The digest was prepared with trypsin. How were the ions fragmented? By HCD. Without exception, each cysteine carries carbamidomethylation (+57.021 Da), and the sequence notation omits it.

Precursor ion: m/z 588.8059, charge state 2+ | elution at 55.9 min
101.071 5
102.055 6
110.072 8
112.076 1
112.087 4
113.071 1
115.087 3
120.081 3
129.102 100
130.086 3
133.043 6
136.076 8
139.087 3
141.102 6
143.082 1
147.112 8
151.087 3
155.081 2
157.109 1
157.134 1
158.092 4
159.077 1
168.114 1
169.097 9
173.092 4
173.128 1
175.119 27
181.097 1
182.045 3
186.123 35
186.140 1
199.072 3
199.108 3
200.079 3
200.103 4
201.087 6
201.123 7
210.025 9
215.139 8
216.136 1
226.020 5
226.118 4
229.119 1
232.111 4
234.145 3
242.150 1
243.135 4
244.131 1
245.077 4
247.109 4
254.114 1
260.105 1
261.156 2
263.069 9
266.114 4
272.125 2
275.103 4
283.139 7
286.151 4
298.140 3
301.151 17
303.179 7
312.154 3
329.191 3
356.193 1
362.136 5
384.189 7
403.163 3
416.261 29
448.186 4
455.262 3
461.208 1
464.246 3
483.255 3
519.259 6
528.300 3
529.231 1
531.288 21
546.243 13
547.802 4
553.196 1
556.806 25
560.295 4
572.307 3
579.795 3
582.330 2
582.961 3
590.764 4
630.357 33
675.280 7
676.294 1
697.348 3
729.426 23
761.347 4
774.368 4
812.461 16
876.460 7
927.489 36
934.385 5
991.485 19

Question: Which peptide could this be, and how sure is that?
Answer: {"GKDM(ox)VVDIQR": "99%"}

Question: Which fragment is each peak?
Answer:
- 175.12: y_1
- 303.18: y_2
- 416.26: y_3
- 531.29: y_4
- 630.36: y_5
- 729.43: y_6
- 876.46: y_7
- 991.49: y_8
- 560.30: y_9 2+
- 186.12: b_2
- 301.15: b_3
- 448.19: b_4
- 761.35: b_7
- 157.11: y_1-H2O
- 158.09: y_1-NH3
- 286.15: y_2-NH3
- 812.46: y_7-CH4SO
- 927.49: y_8-CH4SO
- 168.11: b_2-H2O
- 169.10: b_2-NH3
- 283.14: b_3-H2O
- 384.19: b_4-CH4SO
- 483.26: b_5-CH4SO
- 697.35: b_7-CH4SO
- 556.81: prec-CH4SO 2+
- 579.80: prec-H2O 2+
- 362.14: internal-DM(ox)V
- 461.21: internal-DM(ox)VV
- 101.07: imm. Q
- 112.09: imm. R-NH3

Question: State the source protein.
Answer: Nuclear migration protein nudC (NUDC, Q9Y266), residues 195 to 204.